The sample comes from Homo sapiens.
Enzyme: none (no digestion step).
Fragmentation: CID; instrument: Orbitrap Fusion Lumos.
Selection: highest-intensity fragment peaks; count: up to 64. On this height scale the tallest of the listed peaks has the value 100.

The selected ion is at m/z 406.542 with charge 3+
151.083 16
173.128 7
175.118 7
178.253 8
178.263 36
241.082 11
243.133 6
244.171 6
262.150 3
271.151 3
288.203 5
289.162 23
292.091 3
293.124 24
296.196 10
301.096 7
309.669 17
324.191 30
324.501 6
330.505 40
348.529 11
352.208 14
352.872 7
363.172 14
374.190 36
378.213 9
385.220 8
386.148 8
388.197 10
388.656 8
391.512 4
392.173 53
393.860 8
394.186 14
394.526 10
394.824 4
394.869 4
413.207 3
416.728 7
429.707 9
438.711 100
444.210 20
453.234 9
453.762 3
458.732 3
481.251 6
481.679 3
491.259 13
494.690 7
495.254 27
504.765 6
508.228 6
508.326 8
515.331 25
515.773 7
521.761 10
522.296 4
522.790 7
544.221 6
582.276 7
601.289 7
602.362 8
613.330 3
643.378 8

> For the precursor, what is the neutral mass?
From (m/z − 1.00728) × 3 we get 1216.604 Da.

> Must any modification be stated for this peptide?
Nope.

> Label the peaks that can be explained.
175.118 is y1; 309.669 is y5++; 374.190 is y6++; 438.711 is y7++; 495.254 is y8++; 330.505 is y8+++; 429.707 is y7-H2O++; 324.191 is b3-H2O; 453.234 is b4-H2O; 582.276 is b5-H2O; 413.207 is b7-H2O++

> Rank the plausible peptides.
EVIEESRAER
Probability: 99%